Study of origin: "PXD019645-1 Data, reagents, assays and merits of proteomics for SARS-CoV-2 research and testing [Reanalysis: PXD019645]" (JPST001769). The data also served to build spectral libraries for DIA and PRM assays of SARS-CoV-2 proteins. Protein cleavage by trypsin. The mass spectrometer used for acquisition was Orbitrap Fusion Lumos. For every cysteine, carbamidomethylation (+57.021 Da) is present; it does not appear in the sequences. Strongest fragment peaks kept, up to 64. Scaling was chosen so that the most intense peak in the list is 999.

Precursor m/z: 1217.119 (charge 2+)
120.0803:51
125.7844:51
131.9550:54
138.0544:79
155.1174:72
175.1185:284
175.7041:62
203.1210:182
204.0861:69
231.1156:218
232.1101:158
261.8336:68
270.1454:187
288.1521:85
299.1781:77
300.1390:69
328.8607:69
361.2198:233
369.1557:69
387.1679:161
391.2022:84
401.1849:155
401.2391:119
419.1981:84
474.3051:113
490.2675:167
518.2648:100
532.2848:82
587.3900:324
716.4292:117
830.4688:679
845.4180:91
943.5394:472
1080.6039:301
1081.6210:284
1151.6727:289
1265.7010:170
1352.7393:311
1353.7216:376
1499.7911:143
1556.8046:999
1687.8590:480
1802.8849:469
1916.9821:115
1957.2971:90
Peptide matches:
* VMSSLLDMGFSNAHINELLSVR	0.99
Calculated monoisotopic mass: 2432.2192 Da; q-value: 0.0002; Order not shown by the fragments: V1-M2, S3-L5, S20-V21
Fragment ions:
175.1185: y1
361.2198: y3
474.3051: y4
587.3900: y5
716.4292: y6
830.4688: y7
943.5394: y8
1080.6039: y9
1151.6727: y10
1265.7010: y11
1352.7393: y12
1499.7911: y13
1556.8046: y14
1687.8590: y15
1802.8849: y16
231.1156: b2
518.2648: b5
300.1390: b3-H2O
387.1679: b4-H2O
203.1210: a2
490.2675: a5
401.2391: SSLL internal
419.1981: MSSL internal
120.0803: F immonium